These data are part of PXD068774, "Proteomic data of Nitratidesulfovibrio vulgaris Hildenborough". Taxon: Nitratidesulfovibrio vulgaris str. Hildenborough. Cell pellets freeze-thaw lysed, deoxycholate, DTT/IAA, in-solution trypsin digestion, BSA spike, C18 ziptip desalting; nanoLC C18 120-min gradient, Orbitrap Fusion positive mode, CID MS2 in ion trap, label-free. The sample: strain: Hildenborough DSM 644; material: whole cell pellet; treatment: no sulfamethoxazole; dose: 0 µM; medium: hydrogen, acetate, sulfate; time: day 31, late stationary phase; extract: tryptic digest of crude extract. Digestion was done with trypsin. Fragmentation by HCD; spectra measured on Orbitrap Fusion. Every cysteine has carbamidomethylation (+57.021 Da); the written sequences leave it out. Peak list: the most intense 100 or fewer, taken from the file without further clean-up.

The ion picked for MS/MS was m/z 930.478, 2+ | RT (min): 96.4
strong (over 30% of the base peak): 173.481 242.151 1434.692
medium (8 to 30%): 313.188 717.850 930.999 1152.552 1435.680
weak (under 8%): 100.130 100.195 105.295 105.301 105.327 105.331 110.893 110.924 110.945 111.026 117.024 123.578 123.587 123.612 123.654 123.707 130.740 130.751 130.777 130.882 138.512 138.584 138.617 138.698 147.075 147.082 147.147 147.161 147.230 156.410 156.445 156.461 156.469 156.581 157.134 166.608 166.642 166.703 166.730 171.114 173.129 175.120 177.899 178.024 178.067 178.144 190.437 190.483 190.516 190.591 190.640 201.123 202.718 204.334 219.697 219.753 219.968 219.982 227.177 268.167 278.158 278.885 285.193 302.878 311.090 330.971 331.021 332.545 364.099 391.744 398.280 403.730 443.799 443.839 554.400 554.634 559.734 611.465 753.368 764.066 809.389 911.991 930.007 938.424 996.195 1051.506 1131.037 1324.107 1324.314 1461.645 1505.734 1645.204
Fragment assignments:
171.114 → b2
175.120 → y1
242.151 → b3
717.850 → y12^2+
753.368 → y13^2+
809.389 → y6
938.424 → y7
1051.506 → y8
1152.552 → y9
1434.692 → y12
1505.734 → y13
Matches:
- GLAIAPGQTIEDLYNER, probability 99%
Modified residues: none; Bond coverage: 9 of 16; Source protein: Shikimate kinase (aroK-2, Q728T1); Protein positions: 129-145; Taxon: Nitratidesulfovibrio vulgaris; Observed mass: 1858.941 Da